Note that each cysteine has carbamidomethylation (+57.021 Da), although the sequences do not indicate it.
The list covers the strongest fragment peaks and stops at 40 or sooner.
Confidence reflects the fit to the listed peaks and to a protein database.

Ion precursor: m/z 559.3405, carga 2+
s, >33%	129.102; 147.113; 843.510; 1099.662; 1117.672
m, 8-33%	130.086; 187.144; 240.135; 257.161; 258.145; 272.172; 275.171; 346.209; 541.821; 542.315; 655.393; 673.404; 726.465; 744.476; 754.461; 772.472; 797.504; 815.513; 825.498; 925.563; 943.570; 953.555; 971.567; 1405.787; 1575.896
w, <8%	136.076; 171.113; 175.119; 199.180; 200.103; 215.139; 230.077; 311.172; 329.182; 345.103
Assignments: 147.113 -> y1; 275.171 -> y2; 346.209 -> y3; 673.404 -> b5; 772.472 -> b6; 843.510 -> b7; 971.567 -> b8; 129.102 -> y1-H2O; 130.086 -> y1-NH3; 257.161 -> y2-H2O; 258.145 -> y2-NH3; 329.182 -> y3-NH3; 655.393 -> b5-H2O; 754.461 -> b6-H2O; 825.498 -> b7-H2O; 953.555 -> b8-H2O; 744.476 -> a6; 815.513 -> a7; 943.570 -> a8; 1117.672 -> parent; 171.113 -> int(VA); 187.144 -> int(LT-CO); 200.103 -> int(AQ); 215.139 -> int(LT)
Best hit: (ac)-RLTFLVAQK (moderate)
Measured neutral mass: 1116.666 Da

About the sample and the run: The specimen is from Homo sapiens. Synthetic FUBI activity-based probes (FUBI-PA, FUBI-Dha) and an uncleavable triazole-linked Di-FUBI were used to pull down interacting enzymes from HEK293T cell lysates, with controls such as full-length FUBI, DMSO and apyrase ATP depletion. The sample: strain: HEK293T; material: cell lysate pulldown; extract: neutravidin affinity pulldown. Protein cleavage by trypsin. Instrument | Orbitrap Exploris 480. Fragment peaks have been charge-reduced to 1+ wherever their charge could be determined.